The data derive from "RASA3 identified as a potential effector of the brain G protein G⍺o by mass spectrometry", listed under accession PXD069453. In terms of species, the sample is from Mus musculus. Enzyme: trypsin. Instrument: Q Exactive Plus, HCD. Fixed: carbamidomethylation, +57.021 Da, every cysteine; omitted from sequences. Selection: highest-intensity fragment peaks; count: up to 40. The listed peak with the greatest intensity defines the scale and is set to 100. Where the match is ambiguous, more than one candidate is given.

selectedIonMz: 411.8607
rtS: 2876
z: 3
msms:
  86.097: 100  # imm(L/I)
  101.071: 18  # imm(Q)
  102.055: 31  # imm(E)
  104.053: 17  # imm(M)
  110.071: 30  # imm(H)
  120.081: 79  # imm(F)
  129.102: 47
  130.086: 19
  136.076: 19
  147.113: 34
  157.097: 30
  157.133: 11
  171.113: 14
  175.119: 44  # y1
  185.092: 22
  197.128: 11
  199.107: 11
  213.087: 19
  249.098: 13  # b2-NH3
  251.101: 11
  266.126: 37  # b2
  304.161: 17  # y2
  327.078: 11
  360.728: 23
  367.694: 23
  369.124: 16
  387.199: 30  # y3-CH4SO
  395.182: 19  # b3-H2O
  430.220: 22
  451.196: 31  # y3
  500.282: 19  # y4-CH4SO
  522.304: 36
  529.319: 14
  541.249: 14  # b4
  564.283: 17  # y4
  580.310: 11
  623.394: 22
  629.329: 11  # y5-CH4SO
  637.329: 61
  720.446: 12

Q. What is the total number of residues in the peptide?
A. It has 9 residues.

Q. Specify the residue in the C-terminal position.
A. Arginine, i.e. R.

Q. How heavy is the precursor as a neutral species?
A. Take the m/z, subtract 1.00728, multiply what remains by 3, and you get 1232.560 Da.

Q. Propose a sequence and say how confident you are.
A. HQFQELM[+15.9949]ER (99%)

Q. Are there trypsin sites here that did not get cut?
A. Missed sites: 0.

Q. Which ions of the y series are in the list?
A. y1, y2, y3 and y4.